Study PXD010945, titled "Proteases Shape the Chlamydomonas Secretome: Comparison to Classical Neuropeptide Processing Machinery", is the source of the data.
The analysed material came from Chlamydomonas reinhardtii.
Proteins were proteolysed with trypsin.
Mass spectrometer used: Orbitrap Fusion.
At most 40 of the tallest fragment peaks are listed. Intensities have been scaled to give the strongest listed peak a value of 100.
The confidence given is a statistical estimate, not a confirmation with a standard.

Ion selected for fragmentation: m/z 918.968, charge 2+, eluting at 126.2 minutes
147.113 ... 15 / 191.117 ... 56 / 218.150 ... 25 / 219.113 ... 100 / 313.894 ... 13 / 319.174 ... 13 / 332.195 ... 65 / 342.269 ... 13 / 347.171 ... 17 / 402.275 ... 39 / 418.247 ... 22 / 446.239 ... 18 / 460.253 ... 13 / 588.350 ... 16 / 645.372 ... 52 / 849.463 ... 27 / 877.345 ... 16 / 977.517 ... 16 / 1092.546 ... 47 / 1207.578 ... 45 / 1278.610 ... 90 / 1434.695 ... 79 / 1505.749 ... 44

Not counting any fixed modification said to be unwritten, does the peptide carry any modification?
None.

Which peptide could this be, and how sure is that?
AFIAGVADDQGFGWAIAK
Reliability: 0.99

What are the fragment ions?
b2 219.113
y12 1278.610
y14 1434.695
b3 332.195
a2 191.117
y6 645.372
y10 1092.546
y11 1207.578
y15 1505.749
y4 402.275
y8 849.463
y2 218.150
y5 588.350
y9 977.517
y1 147.113
b5 460.253